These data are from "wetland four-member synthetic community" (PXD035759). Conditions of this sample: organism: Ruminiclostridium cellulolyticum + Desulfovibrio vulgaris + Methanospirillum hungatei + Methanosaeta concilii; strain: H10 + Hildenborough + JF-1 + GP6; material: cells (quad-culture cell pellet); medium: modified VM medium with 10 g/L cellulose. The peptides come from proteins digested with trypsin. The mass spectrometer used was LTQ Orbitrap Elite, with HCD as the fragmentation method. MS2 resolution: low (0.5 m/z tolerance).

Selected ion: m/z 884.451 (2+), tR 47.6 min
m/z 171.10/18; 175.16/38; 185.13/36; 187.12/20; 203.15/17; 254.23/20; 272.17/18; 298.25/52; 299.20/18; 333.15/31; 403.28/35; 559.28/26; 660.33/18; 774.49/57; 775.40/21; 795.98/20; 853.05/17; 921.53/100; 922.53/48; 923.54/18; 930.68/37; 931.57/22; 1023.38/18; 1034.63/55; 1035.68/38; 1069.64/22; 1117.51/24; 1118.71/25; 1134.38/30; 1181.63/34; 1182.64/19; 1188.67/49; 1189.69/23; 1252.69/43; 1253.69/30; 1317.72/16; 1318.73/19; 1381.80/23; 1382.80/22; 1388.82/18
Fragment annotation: y(1) or a(2) (175.16); b(2)-18 (185.13); b(2) (203.15); y(2)-18 (272.17); b(3)-18 (298.25); y(3) (403.28); y(5) (559.28); y(6) (660.33); y(7) (774.49); y(7)+i (775.40); y(8) (921.53); y(8)+i (922.53); y(9) (1034.63); y(9)+i (1035.68); y(10) (1181.63); y(10)+i (1182.64); y(11) (1252.69); y(11)+i (1253.69); y(12) (1381.80); y(12)+i (1382.80)
Suggested sequence: TTLAEAM(ox)LFNTGVLDR (prob. 0.99)
Modified residues: oxidation on M7
Explained intensity: 61%
Bonds covered: 10 of 15
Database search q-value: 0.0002
Order not fixed by the main ion series: L3-A4, G12-V13, L14-R16